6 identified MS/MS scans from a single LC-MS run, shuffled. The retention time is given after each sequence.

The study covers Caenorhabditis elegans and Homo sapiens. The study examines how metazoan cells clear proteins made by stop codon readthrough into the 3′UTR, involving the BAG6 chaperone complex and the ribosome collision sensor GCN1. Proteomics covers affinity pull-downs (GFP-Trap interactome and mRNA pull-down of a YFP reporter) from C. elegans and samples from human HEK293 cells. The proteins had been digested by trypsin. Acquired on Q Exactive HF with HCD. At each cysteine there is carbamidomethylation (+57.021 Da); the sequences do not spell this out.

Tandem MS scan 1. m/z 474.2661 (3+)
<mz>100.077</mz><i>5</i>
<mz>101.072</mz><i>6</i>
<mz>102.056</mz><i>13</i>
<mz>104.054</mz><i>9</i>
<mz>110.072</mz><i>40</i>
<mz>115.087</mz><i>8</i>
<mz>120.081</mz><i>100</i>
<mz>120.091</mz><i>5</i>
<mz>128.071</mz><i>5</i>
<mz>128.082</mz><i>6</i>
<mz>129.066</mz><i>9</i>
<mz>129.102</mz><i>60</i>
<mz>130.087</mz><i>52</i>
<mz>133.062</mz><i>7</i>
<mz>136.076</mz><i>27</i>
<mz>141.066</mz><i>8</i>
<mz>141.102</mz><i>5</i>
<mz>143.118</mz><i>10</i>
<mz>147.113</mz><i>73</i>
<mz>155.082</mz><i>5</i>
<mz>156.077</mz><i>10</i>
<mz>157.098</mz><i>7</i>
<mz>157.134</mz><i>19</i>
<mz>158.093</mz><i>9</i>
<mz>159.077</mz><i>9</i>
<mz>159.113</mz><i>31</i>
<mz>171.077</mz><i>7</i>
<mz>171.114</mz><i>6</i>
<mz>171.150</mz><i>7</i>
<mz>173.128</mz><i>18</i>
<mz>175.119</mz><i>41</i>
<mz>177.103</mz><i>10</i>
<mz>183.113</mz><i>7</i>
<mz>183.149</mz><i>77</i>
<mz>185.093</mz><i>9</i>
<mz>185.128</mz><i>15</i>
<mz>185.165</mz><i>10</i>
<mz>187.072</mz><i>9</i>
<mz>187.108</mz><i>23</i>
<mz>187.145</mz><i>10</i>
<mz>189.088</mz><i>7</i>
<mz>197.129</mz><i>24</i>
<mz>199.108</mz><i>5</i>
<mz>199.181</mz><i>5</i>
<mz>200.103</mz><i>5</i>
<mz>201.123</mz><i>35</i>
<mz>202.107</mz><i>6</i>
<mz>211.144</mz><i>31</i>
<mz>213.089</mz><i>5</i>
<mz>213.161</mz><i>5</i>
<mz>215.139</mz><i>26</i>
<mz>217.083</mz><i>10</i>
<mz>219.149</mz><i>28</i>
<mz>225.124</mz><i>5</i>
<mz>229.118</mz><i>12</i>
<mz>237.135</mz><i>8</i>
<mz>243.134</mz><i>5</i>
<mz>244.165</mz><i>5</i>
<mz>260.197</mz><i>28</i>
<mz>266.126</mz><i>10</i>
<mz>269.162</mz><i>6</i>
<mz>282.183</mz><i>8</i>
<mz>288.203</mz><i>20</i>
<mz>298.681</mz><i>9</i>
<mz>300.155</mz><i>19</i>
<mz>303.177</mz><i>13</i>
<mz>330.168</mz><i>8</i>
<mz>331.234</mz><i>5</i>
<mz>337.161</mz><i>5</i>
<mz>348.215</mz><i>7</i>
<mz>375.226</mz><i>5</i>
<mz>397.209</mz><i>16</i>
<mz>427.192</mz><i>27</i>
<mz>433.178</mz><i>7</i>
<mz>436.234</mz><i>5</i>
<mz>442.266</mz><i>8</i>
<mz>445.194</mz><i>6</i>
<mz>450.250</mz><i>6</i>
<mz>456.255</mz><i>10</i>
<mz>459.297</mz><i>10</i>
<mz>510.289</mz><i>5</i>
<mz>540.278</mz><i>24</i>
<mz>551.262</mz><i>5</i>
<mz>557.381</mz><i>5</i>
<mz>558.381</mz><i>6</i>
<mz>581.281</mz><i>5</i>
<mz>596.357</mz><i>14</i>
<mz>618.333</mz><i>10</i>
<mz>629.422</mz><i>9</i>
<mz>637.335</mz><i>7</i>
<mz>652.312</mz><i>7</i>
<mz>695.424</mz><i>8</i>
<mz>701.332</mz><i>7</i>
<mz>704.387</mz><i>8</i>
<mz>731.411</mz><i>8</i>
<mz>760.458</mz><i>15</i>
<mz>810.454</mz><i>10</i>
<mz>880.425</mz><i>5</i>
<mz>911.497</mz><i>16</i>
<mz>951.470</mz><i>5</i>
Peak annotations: y1 +K at 147.113, y2 +I at 260.197, y3 +A at 331.234, y4 +Q at 459.297, y5 +H at 596.357, y5^2 at 298.681, y6 +V at 695.424, y6^2 at 348.215, y7 +D at 810.454, y8 +T at 911.497, y8^2 at 456.255, b2 +PL at 211.144, b3 +A at 282.183, b4 +D at 397.209, b5 +L at 510.289, y1-H2O at 129.102, y1-NH3 at 130.087, y4-NH3 at 442.266, a2 at 183.149, internal LAD at 300.155, internal DLT at 330.168, internal HQA at 337.161, internal VHQA at 436.234, internal DLTD at 445.194, internal HQAI at 450.250, immonium Q at 101.072, immonium H at 110.072
Top candidate: PLADLTDVHQAIK, probability 99%
Recorded at 91.5 min

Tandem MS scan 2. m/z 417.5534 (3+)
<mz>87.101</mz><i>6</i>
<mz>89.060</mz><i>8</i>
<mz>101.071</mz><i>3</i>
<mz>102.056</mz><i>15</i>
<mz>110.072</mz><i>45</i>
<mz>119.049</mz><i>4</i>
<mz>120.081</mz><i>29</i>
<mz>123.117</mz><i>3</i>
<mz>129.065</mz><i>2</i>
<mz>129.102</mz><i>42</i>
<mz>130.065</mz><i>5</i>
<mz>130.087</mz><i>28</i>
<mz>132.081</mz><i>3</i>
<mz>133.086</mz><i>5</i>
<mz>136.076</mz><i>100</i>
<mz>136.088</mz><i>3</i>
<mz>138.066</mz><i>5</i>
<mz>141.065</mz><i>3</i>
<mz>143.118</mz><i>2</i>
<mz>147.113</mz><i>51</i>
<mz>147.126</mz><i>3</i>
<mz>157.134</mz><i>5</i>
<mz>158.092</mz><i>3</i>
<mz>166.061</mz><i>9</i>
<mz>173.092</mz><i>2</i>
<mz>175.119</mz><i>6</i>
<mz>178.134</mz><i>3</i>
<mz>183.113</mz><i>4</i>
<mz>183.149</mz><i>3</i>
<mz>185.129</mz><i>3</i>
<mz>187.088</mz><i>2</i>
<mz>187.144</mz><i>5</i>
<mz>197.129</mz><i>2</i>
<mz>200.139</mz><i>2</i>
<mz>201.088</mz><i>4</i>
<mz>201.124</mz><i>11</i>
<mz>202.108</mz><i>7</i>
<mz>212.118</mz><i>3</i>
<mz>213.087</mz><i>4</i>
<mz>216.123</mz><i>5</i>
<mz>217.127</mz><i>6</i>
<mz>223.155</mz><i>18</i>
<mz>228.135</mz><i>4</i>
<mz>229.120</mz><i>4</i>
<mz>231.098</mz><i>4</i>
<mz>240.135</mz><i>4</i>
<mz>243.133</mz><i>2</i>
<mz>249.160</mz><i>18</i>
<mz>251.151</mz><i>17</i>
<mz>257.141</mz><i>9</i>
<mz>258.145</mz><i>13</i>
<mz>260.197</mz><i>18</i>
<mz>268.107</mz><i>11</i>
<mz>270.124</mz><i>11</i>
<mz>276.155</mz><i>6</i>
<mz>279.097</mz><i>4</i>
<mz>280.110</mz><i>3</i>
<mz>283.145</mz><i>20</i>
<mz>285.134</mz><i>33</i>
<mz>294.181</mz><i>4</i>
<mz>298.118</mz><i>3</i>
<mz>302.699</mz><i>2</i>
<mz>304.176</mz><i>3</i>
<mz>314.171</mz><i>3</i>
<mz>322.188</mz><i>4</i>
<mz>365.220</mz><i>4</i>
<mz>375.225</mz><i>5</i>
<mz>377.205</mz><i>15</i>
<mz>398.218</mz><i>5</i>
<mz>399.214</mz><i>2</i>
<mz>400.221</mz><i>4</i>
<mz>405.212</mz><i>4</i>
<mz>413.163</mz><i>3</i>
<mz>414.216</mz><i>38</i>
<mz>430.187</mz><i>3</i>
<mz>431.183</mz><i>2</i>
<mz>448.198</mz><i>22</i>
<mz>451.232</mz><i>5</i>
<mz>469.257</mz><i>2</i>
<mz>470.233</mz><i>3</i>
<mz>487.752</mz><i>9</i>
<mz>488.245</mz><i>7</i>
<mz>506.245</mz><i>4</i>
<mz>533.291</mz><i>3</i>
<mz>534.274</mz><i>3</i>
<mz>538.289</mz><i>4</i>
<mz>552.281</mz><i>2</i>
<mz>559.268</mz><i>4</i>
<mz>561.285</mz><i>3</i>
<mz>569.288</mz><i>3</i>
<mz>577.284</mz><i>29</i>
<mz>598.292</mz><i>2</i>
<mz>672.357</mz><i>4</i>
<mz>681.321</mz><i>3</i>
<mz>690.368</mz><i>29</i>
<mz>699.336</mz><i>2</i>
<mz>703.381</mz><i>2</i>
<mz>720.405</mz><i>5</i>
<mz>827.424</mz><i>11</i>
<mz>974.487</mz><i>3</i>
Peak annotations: y1 +K at 147.113, y2 +E at 276.155, y3 +T at 377.205, y4 +E at 506.245, y5 +A at 577.284, y6 +I at 690.368, y7 +H at 827.424, y7^2 at 414.216, y8 +F at 974.487, y8^2 at 487.752, y9^2 +Y at 569.288, b4 at 561.285, b8^2 at 488.245, y1-H2O at 129.102, y1-NH3 at 130.087, y2-H2O at 258.145, y5-H2O at 559.268, y6-H2O at 672.357, y7-H2O^2 at 405.212, a2 at 249.160, a4 at 533.291, internal IA-CO at 157.134, internal AE-CO at 173.092, internal IA at 185.129, internal AE at 201.088, internal ET-H2O at 213.087, internal HI-CO at 223.155, internal ET at 231.098, internal HI at 251.151, internal FH-CO at 257.141, internal FH at 285.134, internal IAE at 314.171, internal HIA at 322.188, internal FHI at 398.218, internal YFH at 448.198, internal HIAE at 451.232, internal FHIA at 469.257, immonium E at 102.056, immonium H at 110.072, immonium F at 120.081, immonium Y at 136.076
Top candidate: LYFHIAETEK, probability 99%
Recorded at 81.4 min

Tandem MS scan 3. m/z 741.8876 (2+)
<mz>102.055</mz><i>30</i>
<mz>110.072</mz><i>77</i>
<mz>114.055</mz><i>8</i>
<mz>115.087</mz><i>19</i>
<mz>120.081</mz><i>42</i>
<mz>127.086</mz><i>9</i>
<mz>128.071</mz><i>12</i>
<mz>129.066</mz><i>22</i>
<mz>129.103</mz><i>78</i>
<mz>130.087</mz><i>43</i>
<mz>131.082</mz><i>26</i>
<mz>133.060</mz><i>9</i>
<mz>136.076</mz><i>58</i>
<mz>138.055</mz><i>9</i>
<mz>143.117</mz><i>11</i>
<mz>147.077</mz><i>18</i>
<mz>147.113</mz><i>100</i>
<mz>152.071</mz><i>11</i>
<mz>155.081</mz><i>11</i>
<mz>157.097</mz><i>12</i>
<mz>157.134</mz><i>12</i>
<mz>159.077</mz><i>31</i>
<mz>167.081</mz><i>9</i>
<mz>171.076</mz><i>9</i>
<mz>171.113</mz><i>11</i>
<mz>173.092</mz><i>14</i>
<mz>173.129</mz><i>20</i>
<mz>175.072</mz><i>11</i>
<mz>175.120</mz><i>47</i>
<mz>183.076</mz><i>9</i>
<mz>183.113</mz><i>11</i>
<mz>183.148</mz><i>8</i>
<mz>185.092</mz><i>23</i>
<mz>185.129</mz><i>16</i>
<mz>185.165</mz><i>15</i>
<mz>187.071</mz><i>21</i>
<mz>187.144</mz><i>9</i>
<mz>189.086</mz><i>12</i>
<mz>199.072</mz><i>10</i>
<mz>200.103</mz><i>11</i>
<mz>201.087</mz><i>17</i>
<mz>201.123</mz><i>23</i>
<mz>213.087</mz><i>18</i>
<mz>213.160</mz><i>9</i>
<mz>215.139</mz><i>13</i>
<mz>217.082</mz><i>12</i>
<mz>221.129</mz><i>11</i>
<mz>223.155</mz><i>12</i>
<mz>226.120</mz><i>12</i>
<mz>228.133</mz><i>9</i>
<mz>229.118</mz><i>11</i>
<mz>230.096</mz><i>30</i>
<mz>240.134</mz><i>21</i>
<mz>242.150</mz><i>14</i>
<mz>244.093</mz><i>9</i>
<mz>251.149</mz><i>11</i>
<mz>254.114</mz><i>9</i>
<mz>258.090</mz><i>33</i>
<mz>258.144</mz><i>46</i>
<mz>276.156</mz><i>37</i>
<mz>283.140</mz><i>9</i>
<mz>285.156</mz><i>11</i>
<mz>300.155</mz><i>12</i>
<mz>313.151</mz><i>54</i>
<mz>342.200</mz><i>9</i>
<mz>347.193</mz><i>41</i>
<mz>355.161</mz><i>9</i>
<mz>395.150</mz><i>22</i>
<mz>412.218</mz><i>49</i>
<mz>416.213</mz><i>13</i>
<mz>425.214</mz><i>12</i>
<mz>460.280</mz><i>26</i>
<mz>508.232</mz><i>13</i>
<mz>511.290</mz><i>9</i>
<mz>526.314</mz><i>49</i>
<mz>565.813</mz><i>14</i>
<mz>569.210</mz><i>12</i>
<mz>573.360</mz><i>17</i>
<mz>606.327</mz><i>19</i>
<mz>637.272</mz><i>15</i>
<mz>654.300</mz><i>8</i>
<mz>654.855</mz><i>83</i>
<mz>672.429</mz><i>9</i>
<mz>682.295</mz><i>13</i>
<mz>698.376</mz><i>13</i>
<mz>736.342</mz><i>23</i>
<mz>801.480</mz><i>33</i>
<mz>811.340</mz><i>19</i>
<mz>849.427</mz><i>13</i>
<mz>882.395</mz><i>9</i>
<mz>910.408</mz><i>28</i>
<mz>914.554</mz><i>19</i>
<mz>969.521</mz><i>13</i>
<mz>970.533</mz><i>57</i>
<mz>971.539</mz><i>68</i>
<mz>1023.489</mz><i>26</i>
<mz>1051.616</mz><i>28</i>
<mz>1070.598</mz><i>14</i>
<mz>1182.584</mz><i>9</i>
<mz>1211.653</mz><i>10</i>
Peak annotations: y1 +K at 147.113, y2 +E at 276.156, y3 +A at 347.193, y4 +L at 460.280, y5 +I at 573.360, y6 +V at 672.429, y7 +E at 801.480, y8 +I at 914.554, y9 +H at 1051.616, y9^2 at 526.314, y10 +C at 1211.653, y10^2 at 606.327, y11^2 +P at 654.855, y12^2 +S at 698.376, b2 +SS at 175.072, b5 +PCH at 569.210, b6 +I at 682.295, b7 +E at 811.340, b8 +V at 910.408, b9 +I at 1023.489, y1-H2O at 129.103, y1-NH3 at 130.087, y2-H2O at 258.144, b3-H2O at 254.114, a2 at 147.077, a6 at 654.300, internal IEV at 342.200, internal PCH at 395.150, internal PCHI at 508.232, internal PCHIEV at 736.342, immonium E at 102.055, immonium H at 110.072
Top candidate: SSPCHIEVILAEK, probability 99%
Recorded at 85.9 min

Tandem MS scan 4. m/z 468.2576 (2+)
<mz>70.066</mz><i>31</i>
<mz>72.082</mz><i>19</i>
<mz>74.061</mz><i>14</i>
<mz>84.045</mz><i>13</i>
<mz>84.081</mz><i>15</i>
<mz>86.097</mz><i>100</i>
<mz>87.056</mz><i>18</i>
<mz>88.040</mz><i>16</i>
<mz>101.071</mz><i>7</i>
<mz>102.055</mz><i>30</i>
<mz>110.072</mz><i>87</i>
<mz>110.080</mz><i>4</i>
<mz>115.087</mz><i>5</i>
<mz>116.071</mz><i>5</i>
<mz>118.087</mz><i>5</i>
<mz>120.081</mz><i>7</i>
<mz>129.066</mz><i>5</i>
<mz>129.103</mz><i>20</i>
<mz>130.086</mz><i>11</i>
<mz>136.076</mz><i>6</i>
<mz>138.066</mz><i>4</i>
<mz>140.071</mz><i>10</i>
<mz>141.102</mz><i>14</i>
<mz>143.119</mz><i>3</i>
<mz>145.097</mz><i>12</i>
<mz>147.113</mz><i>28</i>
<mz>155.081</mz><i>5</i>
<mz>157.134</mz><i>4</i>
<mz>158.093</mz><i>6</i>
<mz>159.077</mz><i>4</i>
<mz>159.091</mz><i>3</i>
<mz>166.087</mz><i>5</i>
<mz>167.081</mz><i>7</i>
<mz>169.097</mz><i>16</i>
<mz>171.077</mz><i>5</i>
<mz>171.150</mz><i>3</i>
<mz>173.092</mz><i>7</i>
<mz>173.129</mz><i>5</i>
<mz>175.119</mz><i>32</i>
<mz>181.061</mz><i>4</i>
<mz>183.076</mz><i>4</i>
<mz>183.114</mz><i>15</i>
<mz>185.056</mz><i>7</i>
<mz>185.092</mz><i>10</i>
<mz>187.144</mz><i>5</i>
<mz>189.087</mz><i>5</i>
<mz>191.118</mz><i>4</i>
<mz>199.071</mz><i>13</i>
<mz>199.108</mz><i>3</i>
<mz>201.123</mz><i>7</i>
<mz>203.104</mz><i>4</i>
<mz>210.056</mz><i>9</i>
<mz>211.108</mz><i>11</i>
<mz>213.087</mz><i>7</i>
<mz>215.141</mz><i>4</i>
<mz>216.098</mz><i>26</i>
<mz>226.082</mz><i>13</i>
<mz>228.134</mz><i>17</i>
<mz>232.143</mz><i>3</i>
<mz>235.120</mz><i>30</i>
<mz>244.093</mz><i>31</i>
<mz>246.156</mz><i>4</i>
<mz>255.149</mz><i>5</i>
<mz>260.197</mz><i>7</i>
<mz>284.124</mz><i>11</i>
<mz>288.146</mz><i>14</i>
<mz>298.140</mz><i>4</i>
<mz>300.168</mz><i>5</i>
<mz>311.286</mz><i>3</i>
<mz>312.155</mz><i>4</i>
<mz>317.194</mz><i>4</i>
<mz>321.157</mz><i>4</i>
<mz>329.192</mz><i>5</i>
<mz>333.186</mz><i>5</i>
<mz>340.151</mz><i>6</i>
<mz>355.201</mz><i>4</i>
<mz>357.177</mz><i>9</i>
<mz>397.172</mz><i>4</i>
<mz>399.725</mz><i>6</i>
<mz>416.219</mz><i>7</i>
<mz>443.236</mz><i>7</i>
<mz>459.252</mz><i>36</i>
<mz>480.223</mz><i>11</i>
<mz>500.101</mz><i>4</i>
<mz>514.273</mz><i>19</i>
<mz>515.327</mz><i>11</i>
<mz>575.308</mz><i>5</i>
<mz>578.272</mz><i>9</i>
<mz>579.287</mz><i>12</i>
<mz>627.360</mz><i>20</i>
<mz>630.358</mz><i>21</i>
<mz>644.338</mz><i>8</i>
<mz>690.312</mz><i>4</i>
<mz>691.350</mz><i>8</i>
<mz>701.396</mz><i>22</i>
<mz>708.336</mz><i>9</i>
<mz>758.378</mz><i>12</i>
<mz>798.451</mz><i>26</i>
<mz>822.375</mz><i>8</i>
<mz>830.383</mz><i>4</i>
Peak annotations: y1 +R at 175.119, y2 +A at 246.156, y3 +A at 317.194, y5 +VV at 515.327, y6 +D at 630.358, y7 +A at 701.396, y8 +P at 798.451, y8^2 at 399.725, b2 +HP at 235.120, y1-NH3 at 158.093, y3-NH3 at 300.168, b3-H2O at 288.146, prec-H2O^2 at 459.252, internal PAD at 284.124, immonium P at 70.066, immonium V at 72.082, immonium D at 88.040, immonium H at 110.072
Top candidate: HPADVVAAR, probability 99%
Recorded at 20.7 min

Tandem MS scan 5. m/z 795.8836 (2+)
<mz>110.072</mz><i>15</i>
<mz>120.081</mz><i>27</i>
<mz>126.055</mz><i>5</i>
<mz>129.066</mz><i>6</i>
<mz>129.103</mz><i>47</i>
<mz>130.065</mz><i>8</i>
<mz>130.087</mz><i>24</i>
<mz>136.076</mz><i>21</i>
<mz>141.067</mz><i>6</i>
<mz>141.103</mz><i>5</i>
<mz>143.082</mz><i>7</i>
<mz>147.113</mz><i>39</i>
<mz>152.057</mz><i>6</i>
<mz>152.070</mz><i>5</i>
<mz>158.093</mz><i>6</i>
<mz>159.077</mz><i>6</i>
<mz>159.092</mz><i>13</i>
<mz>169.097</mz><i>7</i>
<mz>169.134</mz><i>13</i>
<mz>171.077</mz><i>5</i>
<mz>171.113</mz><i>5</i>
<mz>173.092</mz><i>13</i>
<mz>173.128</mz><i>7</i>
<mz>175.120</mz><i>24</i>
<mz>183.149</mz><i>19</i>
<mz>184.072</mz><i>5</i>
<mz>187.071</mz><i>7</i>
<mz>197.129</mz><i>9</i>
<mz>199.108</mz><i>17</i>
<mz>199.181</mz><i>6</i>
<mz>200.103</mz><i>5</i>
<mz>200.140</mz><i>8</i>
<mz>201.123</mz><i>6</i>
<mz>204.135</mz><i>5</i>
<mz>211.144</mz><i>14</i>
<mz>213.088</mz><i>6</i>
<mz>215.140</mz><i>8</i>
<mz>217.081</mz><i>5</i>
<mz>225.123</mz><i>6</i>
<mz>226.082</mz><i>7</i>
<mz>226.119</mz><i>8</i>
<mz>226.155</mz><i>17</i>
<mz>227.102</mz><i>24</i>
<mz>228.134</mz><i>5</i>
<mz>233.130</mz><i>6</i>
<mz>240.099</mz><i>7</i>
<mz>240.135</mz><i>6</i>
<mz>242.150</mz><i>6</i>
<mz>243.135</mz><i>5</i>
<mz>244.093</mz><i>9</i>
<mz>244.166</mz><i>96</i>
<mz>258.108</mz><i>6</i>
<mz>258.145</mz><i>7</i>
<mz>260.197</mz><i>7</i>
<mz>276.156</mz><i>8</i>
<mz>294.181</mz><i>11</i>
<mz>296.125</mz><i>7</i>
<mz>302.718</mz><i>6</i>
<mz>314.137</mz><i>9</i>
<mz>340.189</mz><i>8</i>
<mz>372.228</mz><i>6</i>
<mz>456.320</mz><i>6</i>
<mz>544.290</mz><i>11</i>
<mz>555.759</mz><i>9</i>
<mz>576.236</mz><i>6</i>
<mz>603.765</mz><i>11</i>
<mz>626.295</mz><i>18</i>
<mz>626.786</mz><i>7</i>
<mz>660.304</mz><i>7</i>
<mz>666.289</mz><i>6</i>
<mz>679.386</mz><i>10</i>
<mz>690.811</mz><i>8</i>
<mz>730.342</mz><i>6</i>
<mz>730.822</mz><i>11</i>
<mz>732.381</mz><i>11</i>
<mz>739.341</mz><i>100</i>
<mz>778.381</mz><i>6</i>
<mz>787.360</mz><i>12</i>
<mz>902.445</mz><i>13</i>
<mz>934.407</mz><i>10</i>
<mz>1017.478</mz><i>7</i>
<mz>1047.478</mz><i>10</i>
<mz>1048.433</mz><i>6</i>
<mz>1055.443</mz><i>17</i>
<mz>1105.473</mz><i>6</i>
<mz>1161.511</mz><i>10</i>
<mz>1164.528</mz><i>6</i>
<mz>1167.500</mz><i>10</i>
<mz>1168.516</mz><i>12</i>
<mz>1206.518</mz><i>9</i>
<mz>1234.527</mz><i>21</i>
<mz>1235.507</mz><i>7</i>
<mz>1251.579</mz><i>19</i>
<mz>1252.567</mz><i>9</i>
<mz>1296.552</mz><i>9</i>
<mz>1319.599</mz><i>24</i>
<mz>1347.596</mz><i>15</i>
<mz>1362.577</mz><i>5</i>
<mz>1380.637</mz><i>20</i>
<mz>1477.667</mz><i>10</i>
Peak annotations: y1 +K at 147.113, y2 +P at 244.166, y4 +NW at 544.290, y7 +SRD at 902.445, y8 +D at 1017.478, y9 +F at 1164.528, y10 +S at 1251.579, y10^2 at 626.295, y11 +E at 1380.637, y11^2 at 690.811, y12 +P at 1477.667, y12^2 at 739.341, b2 +IP at 211.144, b3 +E at 340.189, b9 at 1047.478, b10 +N at 1161.511, b11 +W at 1347.596, y1-H2O at 129.103, y1-NH3 at 130.087, y2-H2O at 226.155, y12-H2O^2 at 730.342, y12-NH3^2 at 730.822, a2 at 183.149, a11 at 1319.599, prec-NH3^2 at 787.360, internal PE-CO at 199.108, internal ES at 217.081, internal PE at 227.102, internal PES-H2O at 296.125, internal PES at 314.137, immonium F at 120.081, immonium W at 159.092
Top candidate: IPESFDSRDNWPK, probability 99%
Recorded at 81.6 min

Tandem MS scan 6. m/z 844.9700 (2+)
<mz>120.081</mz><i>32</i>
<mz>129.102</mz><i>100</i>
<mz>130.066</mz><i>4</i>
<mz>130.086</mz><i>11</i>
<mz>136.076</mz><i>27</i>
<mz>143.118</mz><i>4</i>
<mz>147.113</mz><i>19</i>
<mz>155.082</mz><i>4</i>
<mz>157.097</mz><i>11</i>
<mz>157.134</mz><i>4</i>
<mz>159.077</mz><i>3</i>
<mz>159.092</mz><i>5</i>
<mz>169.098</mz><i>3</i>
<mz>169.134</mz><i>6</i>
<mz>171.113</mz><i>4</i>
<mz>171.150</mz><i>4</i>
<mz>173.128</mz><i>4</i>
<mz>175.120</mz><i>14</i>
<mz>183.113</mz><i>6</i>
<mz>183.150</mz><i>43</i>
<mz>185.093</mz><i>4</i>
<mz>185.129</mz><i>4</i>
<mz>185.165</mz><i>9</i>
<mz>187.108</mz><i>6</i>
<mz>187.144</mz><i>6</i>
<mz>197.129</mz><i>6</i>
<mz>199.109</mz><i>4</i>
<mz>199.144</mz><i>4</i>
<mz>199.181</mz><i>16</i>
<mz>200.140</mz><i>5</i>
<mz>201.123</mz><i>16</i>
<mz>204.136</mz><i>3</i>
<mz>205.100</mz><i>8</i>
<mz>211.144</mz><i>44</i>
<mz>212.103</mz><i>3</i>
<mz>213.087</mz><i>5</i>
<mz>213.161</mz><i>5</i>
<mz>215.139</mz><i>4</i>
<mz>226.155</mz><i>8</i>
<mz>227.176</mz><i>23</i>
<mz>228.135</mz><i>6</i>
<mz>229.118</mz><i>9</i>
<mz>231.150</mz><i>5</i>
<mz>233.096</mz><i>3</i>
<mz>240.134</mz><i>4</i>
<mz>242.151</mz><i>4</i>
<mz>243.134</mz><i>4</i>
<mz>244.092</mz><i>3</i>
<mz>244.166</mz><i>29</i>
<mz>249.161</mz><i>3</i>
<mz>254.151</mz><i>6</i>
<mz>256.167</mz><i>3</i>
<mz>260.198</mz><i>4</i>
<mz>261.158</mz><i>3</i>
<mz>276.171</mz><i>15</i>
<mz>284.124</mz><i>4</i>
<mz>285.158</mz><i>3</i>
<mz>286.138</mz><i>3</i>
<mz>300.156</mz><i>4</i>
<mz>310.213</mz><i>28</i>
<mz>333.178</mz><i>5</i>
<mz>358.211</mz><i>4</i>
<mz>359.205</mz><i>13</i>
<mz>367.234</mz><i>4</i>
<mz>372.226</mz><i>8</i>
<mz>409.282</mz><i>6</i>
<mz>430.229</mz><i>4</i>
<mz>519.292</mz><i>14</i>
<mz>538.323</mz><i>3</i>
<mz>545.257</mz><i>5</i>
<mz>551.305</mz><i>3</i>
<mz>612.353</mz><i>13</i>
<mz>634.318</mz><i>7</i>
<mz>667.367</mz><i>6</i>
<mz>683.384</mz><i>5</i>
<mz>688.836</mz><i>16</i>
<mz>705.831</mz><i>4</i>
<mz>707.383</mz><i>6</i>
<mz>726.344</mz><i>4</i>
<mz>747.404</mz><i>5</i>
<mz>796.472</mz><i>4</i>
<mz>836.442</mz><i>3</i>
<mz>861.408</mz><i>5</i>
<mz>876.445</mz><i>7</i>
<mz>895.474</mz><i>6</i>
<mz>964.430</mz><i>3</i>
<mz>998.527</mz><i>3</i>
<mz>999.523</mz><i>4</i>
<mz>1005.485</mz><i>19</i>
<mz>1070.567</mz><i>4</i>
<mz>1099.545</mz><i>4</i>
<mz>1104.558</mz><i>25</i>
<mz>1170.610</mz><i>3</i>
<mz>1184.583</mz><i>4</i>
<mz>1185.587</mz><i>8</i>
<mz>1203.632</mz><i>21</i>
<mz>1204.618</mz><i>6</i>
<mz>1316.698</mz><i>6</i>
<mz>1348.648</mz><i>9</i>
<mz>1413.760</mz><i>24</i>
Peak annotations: y1 +K at 147.113, y2 +P at 244.166, y4 +GA at 372.226, y5 +F at 519.292, y6 +D at 634.318, y7 +L at 747.404, y8 +E at 876.445, y9 +E at 1005.485, y10 +V at 1104.558, y11 +V at 1203.632, y12 +I at 1316.698, y13 +P at 1413.760, y13^2 at 707.383, b2 +FK at 276.171, y1-H2O at 129.102, y1-NH3 at 130.086, y2-H2O at 226.155, internal PIV at 310.213, internal PIVV at 409.282, internal PIVVE at 538.323, internal PIVVEE at 667.367, immonium F at 120.081
Top candidate: FKPIVVEELDFGAPK, probability 99%
Recorded at 137.8 min